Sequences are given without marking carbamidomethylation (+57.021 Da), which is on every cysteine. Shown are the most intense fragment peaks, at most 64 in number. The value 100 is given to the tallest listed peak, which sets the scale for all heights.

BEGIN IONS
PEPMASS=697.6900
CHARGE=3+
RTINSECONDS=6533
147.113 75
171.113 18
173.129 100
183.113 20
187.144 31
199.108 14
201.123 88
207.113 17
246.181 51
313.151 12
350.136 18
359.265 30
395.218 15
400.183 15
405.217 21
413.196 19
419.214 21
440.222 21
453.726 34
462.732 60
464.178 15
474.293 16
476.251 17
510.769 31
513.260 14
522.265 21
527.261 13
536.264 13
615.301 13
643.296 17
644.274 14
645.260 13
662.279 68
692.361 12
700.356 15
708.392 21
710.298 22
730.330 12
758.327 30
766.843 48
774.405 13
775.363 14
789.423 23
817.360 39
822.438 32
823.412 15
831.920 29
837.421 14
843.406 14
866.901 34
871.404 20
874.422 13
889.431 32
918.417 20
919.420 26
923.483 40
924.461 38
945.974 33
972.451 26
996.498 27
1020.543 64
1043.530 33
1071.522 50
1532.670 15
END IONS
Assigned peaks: 173.129 a2, 201.123 b2, 147.113 y1, 662.279 internal PTNSFD, 1020.543 y9, 462.732 b8 2+, 246.181 y2, 1071.522 b9, 923.483 y8, 924.461 b8, 453.726 b8-H2O 2+, 866.901 b15 2+, 945.974 y16 2+, 1043.530 a9, 889.431 y15 2+, 822.438 y7, 510.769 y9 2+, 359.265 y3, 831.920 y14 2+, 996.498 y17 2+, 419.214 b7 2+, 708.392 y6, 183.113 b2-H2O, 171.113 internal PT-CO, 350.136 internal SFD, 474.293 y4, 700.356 b6, 823.412 y14-NH3 2+, 400.183 internal PTNS, 464.178 internal NSFD, 837.421 b7, 199.108 internal PT, 536.264 b9 2+, 774.405 y13 2+, 527.261 b9-H2O 2+, 313.151 internal PTN
What it could be:
  VTIDDRHSFPTNSFDIVK, 0.99
Mods: none
Monoisotopic mass: 2090.0433 Da
Backbone bonds with an ion: 16 of 17
Organism: Caenorhabditis elegans
Neutral mass: 2090.048 Da
Order not fixed by the main ion series: S13-F14

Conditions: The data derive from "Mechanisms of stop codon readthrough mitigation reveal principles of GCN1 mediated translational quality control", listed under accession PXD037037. Organisms in this study: Caenorhabditis elegans and Homo sapiens. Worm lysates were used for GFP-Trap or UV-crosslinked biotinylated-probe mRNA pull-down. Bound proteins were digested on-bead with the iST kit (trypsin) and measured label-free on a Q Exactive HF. Protease: trypsin. Recorded with HCD fragmentation (instrument: Q Exactive HF).